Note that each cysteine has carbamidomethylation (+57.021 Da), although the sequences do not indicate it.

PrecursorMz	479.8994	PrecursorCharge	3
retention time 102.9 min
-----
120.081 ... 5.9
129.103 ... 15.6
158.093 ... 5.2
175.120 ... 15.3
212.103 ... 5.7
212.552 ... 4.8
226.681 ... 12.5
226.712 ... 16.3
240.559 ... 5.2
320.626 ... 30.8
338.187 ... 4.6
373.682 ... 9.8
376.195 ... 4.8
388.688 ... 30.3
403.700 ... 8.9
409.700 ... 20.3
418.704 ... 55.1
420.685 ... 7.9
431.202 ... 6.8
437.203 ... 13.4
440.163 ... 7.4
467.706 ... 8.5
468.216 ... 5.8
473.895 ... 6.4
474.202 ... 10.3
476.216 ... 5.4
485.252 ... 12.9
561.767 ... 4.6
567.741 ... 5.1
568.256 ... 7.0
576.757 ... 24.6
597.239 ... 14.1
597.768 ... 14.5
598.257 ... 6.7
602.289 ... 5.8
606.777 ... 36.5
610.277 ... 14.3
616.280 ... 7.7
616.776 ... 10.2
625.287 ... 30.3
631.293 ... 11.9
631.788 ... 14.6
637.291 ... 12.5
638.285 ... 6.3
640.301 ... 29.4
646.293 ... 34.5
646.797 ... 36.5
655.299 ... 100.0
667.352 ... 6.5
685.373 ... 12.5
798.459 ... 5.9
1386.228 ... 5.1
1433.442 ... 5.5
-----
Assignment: KPGGFDISLFYR, carrying a calcium ion in place of two protons (+37.947 Da) at an undetermined site
P(correct): 90%
Lower-ranked matches: none
Source protein: X-ray repair cross-complementing protein 6 (XRCC6, P12956)
Location: 207-218
Protein's organism: Homo sapiens
Observed mass: 1436.676 Da
Ions assigned:
y1 +R	175.120
y2 +Y	338.187
y3 +F	485.252
y5 +SL	685.373
y6 +I	798.459
y7²⁺ +D[Cation:Ca]	476.216
y10²⁺ +GGF	606.777
y11²⁺ +P	655.299
y11³⁺	437.203
b6²⁺	320.626
b8²⁺ +IS	420.685
y1-NH3	158.093
y5-H2O	667.352
y7-NH3²⁺	467.706
y10-H2O²⁺	597.768
y10-NH3²⁺	598.257
y11-H2O²⁺	646.293
y11-NH3²⁺	646.797
b9-H2O²⁺	468.216
parent-H2O³⁺	473.895
int PGG	212.103
immonium F	120.081

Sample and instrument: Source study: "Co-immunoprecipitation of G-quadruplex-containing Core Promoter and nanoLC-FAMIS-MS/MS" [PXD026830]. The material is from Homo sapiens. Biotinylated G4-containing core promoter DNA on streptavidin beads incubated with HEK293T nuclear extract ± TMPyP4; on-bead two-step trypsin digestion in urea, C18 StageTip desalting; EASY-nLC Hypersil GOLD C18, 3 h gradient, Orbitrap Exploris 480 with FAIMS Pro. The sample: strain: HEK293T; material: nuclear extract; extract: pull-down with biotinylated G4-containing core promoter DNA; treatment: vehicle (DMSO). For digestion, trypsin was used. Precursors were fragmented using HCD; instrument: Orbitrap Exploris 480.